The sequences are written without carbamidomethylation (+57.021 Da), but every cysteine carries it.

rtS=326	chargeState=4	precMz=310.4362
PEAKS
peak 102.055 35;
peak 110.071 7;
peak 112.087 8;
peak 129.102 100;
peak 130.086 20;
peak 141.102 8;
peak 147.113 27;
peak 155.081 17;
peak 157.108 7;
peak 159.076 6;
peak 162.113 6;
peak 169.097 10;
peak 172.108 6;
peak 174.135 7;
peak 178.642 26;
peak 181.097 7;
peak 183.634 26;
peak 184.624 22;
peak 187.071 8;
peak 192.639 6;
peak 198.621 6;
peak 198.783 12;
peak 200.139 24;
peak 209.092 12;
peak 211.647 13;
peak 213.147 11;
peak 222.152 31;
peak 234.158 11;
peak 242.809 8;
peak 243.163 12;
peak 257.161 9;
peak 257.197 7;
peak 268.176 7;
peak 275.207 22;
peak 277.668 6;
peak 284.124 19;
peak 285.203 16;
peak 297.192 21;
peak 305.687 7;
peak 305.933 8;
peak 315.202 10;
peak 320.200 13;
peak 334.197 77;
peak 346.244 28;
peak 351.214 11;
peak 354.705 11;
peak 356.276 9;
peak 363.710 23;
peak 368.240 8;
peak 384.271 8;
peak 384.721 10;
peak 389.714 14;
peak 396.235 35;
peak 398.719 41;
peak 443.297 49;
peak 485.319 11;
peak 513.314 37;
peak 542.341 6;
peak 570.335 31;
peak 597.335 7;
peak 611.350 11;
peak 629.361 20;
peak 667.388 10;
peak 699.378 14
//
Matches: {"RKVEPGEPAKK": "very strong, 99%"}
Precursor mass error: +1.1 ppm; Matched intensity: 72%; Backbone bonds with an ion: 9 of 10; Taxon: Homo sapiens; Neutral mass: 1237.716 Da
Annotation: 147.113 is y1, 275.207 is y2, 346.244 is y3, 443.297 is y4, 222.152 is y4++, 629.361 is y6, 363.710 is y7++, 242.809 is y7+++, 285.203 is b2, 384.271 is b3, 192.639 is b3++, 513.314 is b4, 257.161 is b4++, 305.687 is b5++, 667.388 is b6, 334.197 is b6++, 398.719 is b7++, 129.102 is y1-H2O, 130.086 is y1-NH3, 257.197 is y2-H2O, 277.668 is y5-H2O++, 611.350 is y6-H2O, 354.705 is y7-H2O++, 268.176 is b2-NH3, 183.634 is b3-H2O++, 389.714 is b7-H2O++, 356.276 is a3, 485.319 is a4, 305.933 is precursor-H2O++++, 141.102 is int. PA-CO, 155.081 is int. PG, 159.076 is int. GE-CO, 169.097 is int. PA, 187.071 is int. GE, 200.139 is int. AK, 284.124 is int. EPG, 297.192 is int. PAK, 102.055 is imm. E, 112.087 is imm. R-NH3

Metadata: The sample was taken from Homo sapiens. The sample: strain: HEK293; material: cells; method: SILAC labelling; fraction: 03. Cleavage enzyme: trypsin. Peptide fragmentation: HCD.